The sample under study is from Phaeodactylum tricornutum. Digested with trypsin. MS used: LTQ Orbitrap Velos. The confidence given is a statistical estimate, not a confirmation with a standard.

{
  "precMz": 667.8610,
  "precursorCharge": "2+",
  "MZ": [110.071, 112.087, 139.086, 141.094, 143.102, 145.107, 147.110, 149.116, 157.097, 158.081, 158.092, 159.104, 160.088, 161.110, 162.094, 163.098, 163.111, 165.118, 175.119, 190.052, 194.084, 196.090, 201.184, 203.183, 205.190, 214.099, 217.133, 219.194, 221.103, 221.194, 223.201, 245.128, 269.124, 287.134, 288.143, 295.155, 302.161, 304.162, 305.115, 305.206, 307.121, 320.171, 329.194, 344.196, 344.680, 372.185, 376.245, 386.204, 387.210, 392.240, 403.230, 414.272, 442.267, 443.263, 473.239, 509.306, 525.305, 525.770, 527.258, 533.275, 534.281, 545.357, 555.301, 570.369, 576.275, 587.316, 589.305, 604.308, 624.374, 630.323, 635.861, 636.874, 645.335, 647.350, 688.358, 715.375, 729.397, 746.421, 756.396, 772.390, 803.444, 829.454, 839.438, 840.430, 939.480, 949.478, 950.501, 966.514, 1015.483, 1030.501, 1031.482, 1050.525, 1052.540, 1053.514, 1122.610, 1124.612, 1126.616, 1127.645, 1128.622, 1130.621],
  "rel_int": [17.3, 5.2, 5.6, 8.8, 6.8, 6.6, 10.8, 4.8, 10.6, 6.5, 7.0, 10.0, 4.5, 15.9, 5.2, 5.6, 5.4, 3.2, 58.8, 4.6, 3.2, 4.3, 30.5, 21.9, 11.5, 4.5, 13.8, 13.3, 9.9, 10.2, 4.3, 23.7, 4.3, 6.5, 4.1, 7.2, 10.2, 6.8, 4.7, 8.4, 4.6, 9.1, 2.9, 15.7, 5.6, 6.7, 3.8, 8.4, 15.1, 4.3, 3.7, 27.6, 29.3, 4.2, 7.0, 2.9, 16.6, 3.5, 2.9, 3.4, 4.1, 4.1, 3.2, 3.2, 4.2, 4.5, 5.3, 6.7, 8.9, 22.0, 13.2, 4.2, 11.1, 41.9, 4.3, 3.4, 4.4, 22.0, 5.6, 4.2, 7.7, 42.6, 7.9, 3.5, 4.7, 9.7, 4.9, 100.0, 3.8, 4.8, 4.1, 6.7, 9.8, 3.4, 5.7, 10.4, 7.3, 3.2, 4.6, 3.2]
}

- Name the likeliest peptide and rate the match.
  [iTRAQ8plex]-HM[Oxidation]VPFVER (confidence 0.99)

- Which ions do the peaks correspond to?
  175.119: y1 +R
304.162: y2 +E
403.230: y3 +V
647.350: y5 +PF
746.421: y6 +V
442.267: b1 +[iTRAQ8plex]-H
589.305: b2 +M[Oxidation]
158.092: y1-NH3
287.134: y2-NH3
386.204: y3-NH3
533.275: y4-NH3
630.323: y5-NH3
729.397: y6-NH3
829.454: y7-CH4SO
525.305: b2-CH4SO
624.374: b3-CH4SO
414.272: a1
635.861: precursor-CH4SO²⁺
344.196: int(VPF)
443.263: int(VPFV)
473.239: int(PFVE)
110.071: immonium H
112.087: immonium R-NH3

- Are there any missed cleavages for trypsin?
  No missed cleavages.

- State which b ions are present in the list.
  b1 and b2.